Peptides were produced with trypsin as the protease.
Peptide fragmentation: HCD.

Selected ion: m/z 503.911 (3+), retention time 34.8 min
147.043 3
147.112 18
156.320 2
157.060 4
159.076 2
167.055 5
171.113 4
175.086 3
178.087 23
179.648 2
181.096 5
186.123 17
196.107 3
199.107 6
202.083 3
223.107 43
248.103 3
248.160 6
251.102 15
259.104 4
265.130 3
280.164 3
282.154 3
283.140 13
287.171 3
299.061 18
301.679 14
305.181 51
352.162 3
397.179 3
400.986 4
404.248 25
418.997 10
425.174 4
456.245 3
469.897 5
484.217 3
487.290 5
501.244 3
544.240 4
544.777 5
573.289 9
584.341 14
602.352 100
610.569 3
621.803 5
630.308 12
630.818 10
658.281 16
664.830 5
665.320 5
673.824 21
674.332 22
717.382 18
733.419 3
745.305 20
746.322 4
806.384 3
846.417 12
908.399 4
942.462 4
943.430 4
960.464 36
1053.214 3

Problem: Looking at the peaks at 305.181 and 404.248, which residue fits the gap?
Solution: The gap equals 99.067 and corresponds to valine (V), which has a residue mass of 99.068.

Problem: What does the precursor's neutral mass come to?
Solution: Neutral mass = 3 × (m/z − 1.00728) = 1508.711 Da.

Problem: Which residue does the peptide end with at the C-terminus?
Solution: Lysine [K].

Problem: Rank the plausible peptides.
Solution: YSNGKNEDPTVGTK
How sure: 99%

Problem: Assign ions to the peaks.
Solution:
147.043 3 none
147.112 18 y1
156.320 2 none
157.060 4 none
159.076 2 internal GT
167.055 5 none
171.113 4 internal PT-CO
175.086 3 none
178.087 23 none
179.648 2 none
181.096 5 internal PT-H2O
186.123 17 internal GK
196.107 3 none
199.107 6 internal PT
202.083 3 internal SN
223.107 43 a2
248.103 3 none
248.160 6 y2
251.102 15 b2
259.104 4 internal SNG
265.130 3 none
280.164 3 none
282.154 3 none
283.140 13 none
287.171 3 y3-H2O
299.061 18 none
301.679 14 y6 2+
305.181 51 y3
352.162 3 none
397.179 3 b7 2+
400.986 4 none
404.248 25 y4
418.997 10 none
425.174 4 none
456.245 3 internal PTVGT
469.897 5 none
484.217 3 none
487.290 5 y5-H2O
501.244 3 none
544.240 4 none
544.777 5 y10 2+
573.289 9 y11 2+
584.341 14 y6-H2O
602.352 100 y6
610.569 3 none
621.803 5 y12-NH3 2+
630.308 12 y12 2+
630.818 10 none
658.281 16 none
664.830 5 y13-H2O 2+
665.320 5 y13-NH3 2+
673.824 21 y13 2+
674.332 22 y13 2+ isotope
717.382 18 y7
733.419 3 none
745.305 20 none
746.322 4 none
806.384 3 none
846.417 12 y8
908.399 4 none
942.462 4 y9-H2O
943.430 4 y9-NH3
960.464 36 y9
1053.214 3 none

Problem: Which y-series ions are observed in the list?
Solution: y1, y2, y3, y4, y6, y7, y8, y9, y10, y11, y12 and y13.